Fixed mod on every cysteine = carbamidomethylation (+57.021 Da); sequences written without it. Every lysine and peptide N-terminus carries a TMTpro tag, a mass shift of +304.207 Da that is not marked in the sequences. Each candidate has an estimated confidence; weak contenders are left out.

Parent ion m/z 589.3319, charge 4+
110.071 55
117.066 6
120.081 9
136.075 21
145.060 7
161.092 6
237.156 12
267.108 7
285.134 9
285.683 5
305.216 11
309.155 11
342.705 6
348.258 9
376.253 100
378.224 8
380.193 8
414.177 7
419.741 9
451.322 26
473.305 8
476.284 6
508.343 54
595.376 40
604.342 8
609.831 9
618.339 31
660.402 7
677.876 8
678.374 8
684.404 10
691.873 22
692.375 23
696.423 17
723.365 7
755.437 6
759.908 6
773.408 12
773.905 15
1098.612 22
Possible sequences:
  APPNATLEHFYLTSGK (99%)
Modified residues: only the fixed ones; Calculated mass: 2353.2927 Da; Explained intensity: 85%; From protein: Ceramide synthase 2 (CERS2, Q96G23); Measured neutral mass: 2353.298 Da
Peaks accounted for:
- 110.071: immonium H
- 117.066: internal SG-CO
- 120.081: immonium F
- 136.075: immonium Y
- 145.060: internal SG
- 267.108: internal EH
- 285.134: internal HF
- 305.216: cleaved tag
- 309.155: internal PPN
- 348.258: a1
- 376.253: b1
- 380.193: internal LEH
- 414.177: internal EHF
- 451.322: y1
- 473.305: b2
- 508.343: y2
- 595.376: y3
- 609.831: b9-NH3++
- 618.339: b9++
- 684.404: b4
- 691.873: b10++
- 692.375: b10++ iso1
- 696.423: y4
- 755.437: b5
- 773.408: b11++
- 773.905: b11++ iso1
- 1098.612: b8

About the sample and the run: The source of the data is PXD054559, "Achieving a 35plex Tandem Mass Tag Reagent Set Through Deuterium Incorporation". The specimen is from Homo sapiens. Sample conditions: material: cells. Protease used: trypsin. Fragmentation technique: HCD.